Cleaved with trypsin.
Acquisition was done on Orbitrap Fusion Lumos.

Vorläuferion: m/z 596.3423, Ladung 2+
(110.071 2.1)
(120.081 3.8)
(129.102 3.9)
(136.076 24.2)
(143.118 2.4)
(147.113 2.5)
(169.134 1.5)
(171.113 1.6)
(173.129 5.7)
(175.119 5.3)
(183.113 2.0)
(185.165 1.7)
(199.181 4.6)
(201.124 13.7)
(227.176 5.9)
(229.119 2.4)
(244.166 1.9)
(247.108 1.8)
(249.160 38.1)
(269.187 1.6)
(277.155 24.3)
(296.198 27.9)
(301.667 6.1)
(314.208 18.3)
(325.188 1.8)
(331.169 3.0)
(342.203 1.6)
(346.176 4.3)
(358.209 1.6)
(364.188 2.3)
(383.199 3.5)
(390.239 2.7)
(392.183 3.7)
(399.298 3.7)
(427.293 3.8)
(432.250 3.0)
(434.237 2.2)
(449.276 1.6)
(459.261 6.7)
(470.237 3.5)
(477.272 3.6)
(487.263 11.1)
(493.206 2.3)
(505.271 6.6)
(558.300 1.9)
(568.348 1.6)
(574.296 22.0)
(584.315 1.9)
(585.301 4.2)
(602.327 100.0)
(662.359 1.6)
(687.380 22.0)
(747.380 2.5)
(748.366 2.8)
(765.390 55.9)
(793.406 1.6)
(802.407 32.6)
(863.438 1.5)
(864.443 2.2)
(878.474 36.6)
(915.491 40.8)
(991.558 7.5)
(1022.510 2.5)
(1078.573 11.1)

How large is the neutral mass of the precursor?
The m/z less the proton mass (1.00728), all multiplied by 2, is 1190.670 Da.

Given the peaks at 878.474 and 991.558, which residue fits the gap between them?
Gap of 113.084 observed, consistent with residue mass 113.084 for leucine or isoleucine (L/I).

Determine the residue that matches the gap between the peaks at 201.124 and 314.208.
Peak-to-peak difference 113.084; matches leucine or isoleucine (L/I), residue mass 113.084.

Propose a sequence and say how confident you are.
LSILYPATTGR
Est. probability: 0.95
Competing matches: -

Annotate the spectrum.
602.33  y6
765.39  y7
249.16  LY-CO internal
878.47  y8
296.20  b3-H2O
277.16  LY internal
136.08  Y immonium
314.21  b3
201.12  b2
487.26  y5-H2O
991.56  y9
505.27  y5
301.67  y6++
227.18  IL internal
173.13  a2
175.12  y1
199.18  IL-CO internal
585.30  y6-NH3
427.29  b4
399.30  a4
477.27  SILY internal
383.20  y7++
748.37  y7-NH3
390.24  ILY internal
747.38  y7-H2O
434.24  y4
183.11  b2-H2O
584.32  y6-H2O

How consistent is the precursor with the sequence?
Theory gives m/z 596.3402; the error is then +3.5 ppm.

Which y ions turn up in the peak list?
y1, y4, y5, y6, y7, y8 and y9.

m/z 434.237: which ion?
Assignment for m/z 434.237: y4, i.e. the last 4 residues (TTGR), charge 1+.